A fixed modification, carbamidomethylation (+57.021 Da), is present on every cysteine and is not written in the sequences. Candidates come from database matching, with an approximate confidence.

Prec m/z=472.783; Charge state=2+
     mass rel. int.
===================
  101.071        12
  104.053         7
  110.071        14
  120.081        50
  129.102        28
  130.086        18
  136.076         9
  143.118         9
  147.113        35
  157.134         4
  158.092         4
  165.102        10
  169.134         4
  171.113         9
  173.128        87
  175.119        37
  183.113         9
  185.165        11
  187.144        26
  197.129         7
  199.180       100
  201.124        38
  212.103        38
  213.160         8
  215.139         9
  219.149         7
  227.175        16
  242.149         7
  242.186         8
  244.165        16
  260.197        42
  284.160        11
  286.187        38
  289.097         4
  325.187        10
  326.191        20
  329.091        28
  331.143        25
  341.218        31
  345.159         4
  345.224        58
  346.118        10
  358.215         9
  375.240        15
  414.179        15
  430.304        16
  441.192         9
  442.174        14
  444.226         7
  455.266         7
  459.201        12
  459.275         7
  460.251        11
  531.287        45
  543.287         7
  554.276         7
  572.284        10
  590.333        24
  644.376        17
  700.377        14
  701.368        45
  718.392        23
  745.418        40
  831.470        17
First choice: LLQCGLLK
Conf.: 99%
Next best: nothing close
Mods: only the fixed ones; Elemental formula: C42H77N11O11S; Theoretical neutral mass: 943.5525 Da; Intensity explained: 35%; Stretches of unproven order: none
Ion assignments:
147.11  y1
260.20  y2
430.30  y4
590.33  y5
718.39  y6
831.47  y7
227.18  b2
572.28  b5
129.10  y1-18
130.09  y1-17
242.19  y2-18
701.37  y6-17
554.28  b5-18
199.18  a2
331.14  int. CGL
346.12  int. QCG
444.23  int. CGLL
459.20  int. LQCG
101.07  imm Q

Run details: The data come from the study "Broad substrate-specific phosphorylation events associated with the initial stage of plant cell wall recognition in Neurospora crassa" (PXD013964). The sample material stems from Neurospora crassa. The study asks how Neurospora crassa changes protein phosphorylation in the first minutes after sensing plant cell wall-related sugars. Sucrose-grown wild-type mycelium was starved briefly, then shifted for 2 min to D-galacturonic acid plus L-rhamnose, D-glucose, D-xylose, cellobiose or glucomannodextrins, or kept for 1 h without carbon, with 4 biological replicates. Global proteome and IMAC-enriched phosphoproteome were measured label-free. Sample conditions: strain: FGSC 2489; genotype: wild type; medium: Vogel's salts, pre-grown on 2% sucrose; treatment: glucomannodextrins; dose: 2 mM; time: 2 minute. Peptides were produced with trypsin as the protease. Instrument = Q Exactive.